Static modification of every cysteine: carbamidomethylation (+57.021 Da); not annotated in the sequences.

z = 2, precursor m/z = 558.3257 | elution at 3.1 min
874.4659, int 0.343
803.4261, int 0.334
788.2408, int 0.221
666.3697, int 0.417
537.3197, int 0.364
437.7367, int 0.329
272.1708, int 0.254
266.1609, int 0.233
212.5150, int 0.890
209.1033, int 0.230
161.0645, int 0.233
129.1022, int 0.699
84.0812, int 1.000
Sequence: KLAHEHKPR (secure, 99%)
Mods: none | Share of listed intensity explained: 55% | Backbone bonds with an ion: 5 of 8 | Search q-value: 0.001 | Neutral mass: 1114.637 Da
Assigned peaks:
874.4659, int 0.343 (y7)
803.4261, int 0.334 (y6)
788.2408, int 0.221 (none)
666.3697, int 0.417 (y5)
537.3197, int 0.364 (y4)
437.7367, int 0.329 (y7²⁺)
272.1708, int 0.254 (y2)
266.1609, int 0.233 (none)
212.5150, int 0.890 (none)
209.1033, int 0.230 (none)
161.0645, int 0.233 (none)
129.1022, int 0.699 (none)
84.0812, int 1.000 (immonium K-NH3)

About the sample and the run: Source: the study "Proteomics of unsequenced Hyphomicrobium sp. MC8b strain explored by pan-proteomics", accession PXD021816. The analysed material came from Hyphomicrobium sp. MC8b. Sample conditions: strain: MC8b; material: cells; medium: mineral minimal medium; time: exponential phase; genome: PRJEB40967. Peptides were generated by digestion with trypsin. Instrument used: Q Exactive HF.